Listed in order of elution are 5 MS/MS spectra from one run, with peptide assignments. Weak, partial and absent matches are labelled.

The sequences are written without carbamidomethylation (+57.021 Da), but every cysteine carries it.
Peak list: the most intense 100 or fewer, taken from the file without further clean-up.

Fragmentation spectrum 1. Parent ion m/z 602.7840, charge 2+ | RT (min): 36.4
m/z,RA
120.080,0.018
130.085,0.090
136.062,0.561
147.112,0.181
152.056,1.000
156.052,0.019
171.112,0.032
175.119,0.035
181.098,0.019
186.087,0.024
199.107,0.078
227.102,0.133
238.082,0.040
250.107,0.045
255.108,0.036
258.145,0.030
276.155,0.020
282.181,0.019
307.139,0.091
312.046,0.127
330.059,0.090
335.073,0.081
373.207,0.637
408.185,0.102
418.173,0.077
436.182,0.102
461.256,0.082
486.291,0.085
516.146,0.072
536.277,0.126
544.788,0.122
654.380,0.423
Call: QGS(+79.97)PTPALPEK
How sure: very likely, 95%
Formula: C49H82N13O20P
Mass error: -0.2 ppm
Protein: Tensin-1 (TNS1, Q9HBL0)
Neutral mass: 1203.553 Da
Labelled peaks: y1-NH3 (130.085), y1 (147.112), b2 (186.087), b3-H3PO4 (255.108), y2-H2O (258.145), y2 (276.155), int(PAL) (282.181), b3-H2O (335.073), y3 (373.207), y9-H3PO4++ (461.256), y4 (486.291), y6 (654.380)

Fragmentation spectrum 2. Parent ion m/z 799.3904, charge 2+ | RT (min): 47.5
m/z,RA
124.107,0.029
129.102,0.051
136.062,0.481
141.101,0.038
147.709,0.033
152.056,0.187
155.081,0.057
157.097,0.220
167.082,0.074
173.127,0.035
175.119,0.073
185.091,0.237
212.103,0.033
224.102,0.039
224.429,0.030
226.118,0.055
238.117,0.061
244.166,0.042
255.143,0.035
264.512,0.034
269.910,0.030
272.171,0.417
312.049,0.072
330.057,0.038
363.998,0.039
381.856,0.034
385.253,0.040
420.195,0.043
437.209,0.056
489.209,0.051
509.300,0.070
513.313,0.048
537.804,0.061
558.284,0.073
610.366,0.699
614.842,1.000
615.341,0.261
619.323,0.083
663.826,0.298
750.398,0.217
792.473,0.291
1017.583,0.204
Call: SPSPGGPQLS(+79.97)PQLPR
How sure: near certain, 99%
Formula: C66H109N20O24P
Mass error: +0.1 ppm
Protein: Nck-associated protein 5-like (NCKAP5L, Q9HCH0)
Neutral mass: 1596.766 Da
Labelled peaks: int(PG) (155.081), a2 (157.097), b2-H2O (167.082), y1 (175.119), b2 (185.091), int(PGG) (212.103), int(PQ) (226.118), y2-NH3 (255.143), y2 (272.171), y3 (385.253), y7-NH3++ (437.209), y9-H3PO4++ (509.300), y4 (513.313), y10-H3PO4++ (537.804), y9++ (558.284), y5 (610.366), y12-H3PO4++ (614.842), y12-H3PO4++ iso1 (615.341), y12++ (663.826), precursor-H3PO4++ (750.398), y7-H3PO4 (792.473), y9-H3PO4 (1017.583)

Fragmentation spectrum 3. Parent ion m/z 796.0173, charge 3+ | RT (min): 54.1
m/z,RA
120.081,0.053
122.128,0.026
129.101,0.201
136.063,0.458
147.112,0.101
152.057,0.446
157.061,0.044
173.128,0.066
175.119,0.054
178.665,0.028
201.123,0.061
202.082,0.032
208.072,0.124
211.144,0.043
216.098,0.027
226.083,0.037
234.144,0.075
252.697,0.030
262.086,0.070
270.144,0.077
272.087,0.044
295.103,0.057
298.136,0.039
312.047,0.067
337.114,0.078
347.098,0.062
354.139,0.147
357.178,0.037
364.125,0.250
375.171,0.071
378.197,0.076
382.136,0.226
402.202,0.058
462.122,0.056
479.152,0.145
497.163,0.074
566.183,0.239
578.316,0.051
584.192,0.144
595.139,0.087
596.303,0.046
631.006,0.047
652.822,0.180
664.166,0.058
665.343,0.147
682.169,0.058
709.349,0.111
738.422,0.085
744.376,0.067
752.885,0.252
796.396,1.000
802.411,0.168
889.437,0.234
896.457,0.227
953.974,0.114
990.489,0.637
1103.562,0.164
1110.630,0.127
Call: (-17.03)-QNS(+79.97)SDSISSLNSITSHSSIGSSK
How sure: very likely, 85%
Not ruled out: (-17.03)-QNSS(+79.97)DSISSLNSITSHSSIGSSK - long shot, 15%
The doubt is over which residue is modified.
Formula: C92H153N28O44P
Mass error: -1.4 ppm
Protein: Neuron navigator 1 (NAV1, Q8NEY1)
Neutral mass: 2385.030 Da
Labelled peaks (best match): y1-H2O (129.101), y1 (147.112), int(SI-CO) (173.128), int(SI) (201.123), int(NS) (202.082), b2-H2O (208.072), b2 (226.083), y2 (234.144), b3-H3PO4 (295.103), y4 (378.197), b4-H3PO4 (382.136), b5-H3PO4 (497.163), y6 (578.316), b6-H3PO4 (584.192), b5 (595.139), y13++ (652.822), b6-H2O (664.166), y7 (665.343), b6 (682.169), y15-NH3++ (744.376), y15++ (752.885), y8 (802.411), y9 (889.437), y18++ (896.457), y19++ (953.974), y10 (990.489), y11 (1103.562)

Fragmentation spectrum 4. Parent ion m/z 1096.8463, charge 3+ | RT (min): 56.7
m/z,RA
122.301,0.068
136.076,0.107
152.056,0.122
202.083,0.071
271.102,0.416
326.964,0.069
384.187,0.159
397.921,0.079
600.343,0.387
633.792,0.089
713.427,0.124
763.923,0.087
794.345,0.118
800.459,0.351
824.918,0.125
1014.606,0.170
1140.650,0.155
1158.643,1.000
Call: SNS(+79.97)IPTHEAAFELYSGSQMGSTLSLAERPK
How sure: likely, 65%
Not ruled out: SNSIPT(+79.97)HEAAFELYSGSQMGSTLSLAERPK - long shot, 10%; S(+79.97)NSIPTHEAAFELYSGSQMGSTLSLAERPK - long shot, 5%
The doubt is over which residue is modified.
Protein: Neuron navigator 1 (NAV1, Q8NEY1)
Neutral mass: 3287.517 Da
Labelled peaks (best match): immonium Y (136.076), b2 (202.083), b3-H3PO4 (271.102), b4-H3PO4 (384.187), y5 (600.343), b12-H3PO4++ (633.792), y6 (713.427), y7 (800.459), y16++ (824.918), y11 (1158.643)

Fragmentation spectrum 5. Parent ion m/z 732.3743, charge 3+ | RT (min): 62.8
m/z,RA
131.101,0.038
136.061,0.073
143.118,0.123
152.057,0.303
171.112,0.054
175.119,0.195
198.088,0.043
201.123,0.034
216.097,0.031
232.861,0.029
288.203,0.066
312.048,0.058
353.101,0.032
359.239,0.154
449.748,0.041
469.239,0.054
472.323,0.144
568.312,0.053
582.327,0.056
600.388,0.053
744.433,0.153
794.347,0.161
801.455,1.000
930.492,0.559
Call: AGSAT(+79.97)VLSGSIAGLEGGSQLALR
How sure: toss-up, 60%
Not ruled out: AGSATVLSGS(+79.97)IAGLEGGSQLALR - long shot, 20%; AGSATVLS(+79.97)GSIAGLEGGSQLALR - long shot, 10%; AGS(+79.97)ATVLSGSIAGLEGGSQLALR - long shot, 10%
The doubt is over which residue is modified.
Protein: Unconventional myosin-XVIIIa (MYO18A, Q92614)
Neutral mass: 2194.101 Da
Labelled peaks (best match): int(GL-CO) (143.118), int(GL) (171.112), y1 (175.119), b3-H2O (198.088), int(LS) (201.123), b3 (216.097), y2 (288.203), y3 (359.239), b6-H3PO4 (469.239), y4 (472.323), b7-H3PO4 (582.327), y7 (744.433), y8 (801.455), y9 (930.492)

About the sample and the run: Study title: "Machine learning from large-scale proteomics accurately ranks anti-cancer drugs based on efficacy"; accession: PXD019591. The sample was taken from Homo sapiens. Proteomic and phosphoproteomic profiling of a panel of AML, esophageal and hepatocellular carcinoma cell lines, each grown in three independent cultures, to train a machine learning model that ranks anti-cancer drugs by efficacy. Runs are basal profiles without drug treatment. The sample: material: cancer cell line. Digestion enzyme: trypsin. Which instrument? Q Exactive Plus.